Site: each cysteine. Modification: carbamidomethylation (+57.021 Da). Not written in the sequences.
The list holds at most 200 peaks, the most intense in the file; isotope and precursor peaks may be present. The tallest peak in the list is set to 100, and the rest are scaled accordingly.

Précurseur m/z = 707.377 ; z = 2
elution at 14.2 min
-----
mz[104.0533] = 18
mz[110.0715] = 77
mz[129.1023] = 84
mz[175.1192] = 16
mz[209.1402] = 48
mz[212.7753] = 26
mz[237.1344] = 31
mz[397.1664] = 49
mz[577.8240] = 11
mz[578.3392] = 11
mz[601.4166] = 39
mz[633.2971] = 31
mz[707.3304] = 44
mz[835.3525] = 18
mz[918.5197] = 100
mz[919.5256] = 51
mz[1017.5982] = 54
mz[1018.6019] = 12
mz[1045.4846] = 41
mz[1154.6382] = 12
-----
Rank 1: MQHVAMDKLKGR
Reliability: 0.90
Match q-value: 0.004
Ion assignments:
mz,ion
918.5197,y8
110.0715,H immonium
1017.5982,y9
919.5256,y8 M+1
397.1664,b3
209.1402,int. HV-CO
601.4166,y5
237.1344,int. HV
104.0533,M immonium
175.1192,y1
1154.6382,y10
1018.6019,y9 M+1
577.8240,y10++

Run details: Source organism: Hyphomicrobium sp. MC8b. Conditions of this sample: strain: MC8b; material: cells; medium: mineral minimal medium; time: exponential phase; genome: PRJEB40967. The sample was digested using trypsin. The mass spectrometer was Q Exactive HF.